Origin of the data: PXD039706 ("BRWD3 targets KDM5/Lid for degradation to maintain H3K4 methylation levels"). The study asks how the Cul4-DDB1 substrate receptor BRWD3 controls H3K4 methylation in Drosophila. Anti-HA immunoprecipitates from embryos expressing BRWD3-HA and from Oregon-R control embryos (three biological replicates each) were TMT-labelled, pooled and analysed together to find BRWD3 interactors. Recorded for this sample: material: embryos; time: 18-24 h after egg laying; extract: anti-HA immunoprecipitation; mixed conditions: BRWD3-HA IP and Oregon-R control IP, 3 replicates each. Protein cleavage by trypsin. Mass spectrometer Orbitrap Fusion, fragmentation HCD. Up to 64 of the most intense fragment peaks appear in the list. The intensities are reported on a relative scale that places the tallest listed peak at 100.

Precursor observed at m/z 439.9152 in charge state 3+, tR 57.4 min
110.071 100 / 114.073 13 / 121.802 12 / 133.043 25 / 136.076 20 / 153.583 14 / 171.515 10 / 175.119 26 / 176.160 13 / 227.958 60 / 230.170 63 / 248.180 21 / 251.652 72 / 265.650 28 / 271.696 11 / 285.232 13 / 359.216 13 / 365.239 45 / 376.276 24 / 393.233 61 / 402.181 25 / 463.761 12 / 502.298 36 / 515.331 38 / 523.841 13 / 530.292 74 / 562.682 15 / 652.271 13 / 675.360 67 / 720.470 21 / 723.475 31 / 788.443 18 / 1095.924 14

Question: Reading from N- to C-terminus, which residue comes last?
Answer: Arginine, i.e. R.

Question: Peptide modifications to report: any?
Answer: Yes. Modification list: a TMT 6/10/11-plex tag on the N-terminus and carbamidomethylation on C4.

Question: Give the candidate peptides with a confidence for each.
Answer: {"[+229.1629]-YHLC[+57.0215]LQVR": "almost certain"}

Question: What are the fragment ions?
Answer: 110.071 -> immonium H, 530.292 -> b2, 675.360 -> y5, 230.170 -> cleaved tag, 393.233 -> b1, 365.239 -> a1, 515.331 -> y4, 502.298 -> a2, 265.650 -> b2^2+, 175.119 -> y1, 402.181 -> C[+57.0215]LQ internal, 133.043 -> immonium C(cam), 136.076 -> immonium Y, 788.443 -> y6